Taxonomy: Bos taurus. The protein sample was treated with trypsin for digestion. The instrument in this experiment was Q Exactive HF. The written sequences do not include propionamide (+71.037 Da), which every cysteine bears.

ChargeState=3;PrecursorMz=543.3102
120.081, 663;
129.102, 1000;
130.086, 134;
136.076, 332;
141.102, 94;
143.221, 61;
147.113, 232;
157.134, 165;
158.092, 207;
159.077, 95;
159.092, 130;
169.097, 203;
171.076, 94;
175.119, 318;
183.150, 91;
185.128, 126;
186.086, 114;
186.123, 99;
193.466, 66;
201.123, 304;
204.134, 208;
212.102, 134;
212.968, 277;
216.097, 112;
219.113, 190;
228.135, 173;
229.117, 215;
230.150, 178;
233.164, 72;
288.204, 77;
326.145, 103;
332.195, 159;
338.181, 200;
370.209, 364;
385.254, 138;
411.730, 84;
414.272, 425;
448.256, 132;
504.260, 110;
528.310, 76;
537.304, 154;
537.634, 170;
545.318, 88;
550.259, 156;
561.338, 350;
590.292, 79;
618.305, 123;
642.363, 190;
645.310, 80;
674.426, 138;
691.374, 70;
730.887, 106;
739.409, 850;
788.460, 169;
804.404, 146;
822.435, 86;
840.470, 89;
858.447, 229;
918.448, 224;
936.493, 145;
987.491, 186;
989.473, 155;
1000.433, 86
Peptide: TKAFILNTPNNPLGK (confidence 0.99)
Mods: none
Formula: C74H122N20O21
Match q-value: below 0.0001
Observed mass: 1626.909 Da
Assignments:
129.102	y1-H2O
739.409	y7
120.081	imm. F
414.272	y4
370.209	y7(2+)
561.338	b5
147.113	y1
204.134	y2
642.363	y6
219.113	internal-AF
230.150	b2
228.135	internal-LN
537.634	prec-NH3(3+)
788.460	b7
332.195	internal-AFI
537.304	prec-H2O(3+)
936.493	y9-H2O
674.426	b6
130.086	y1-NH3
212.102	internal-PN
448.256	b4
216.097	internal-NT
326.145	internal-PNN
186.123	y2-H2O
840.470	y8
411.730	y8-H2O(2+)
528.310	y5
691.374	y13-NH3(2+)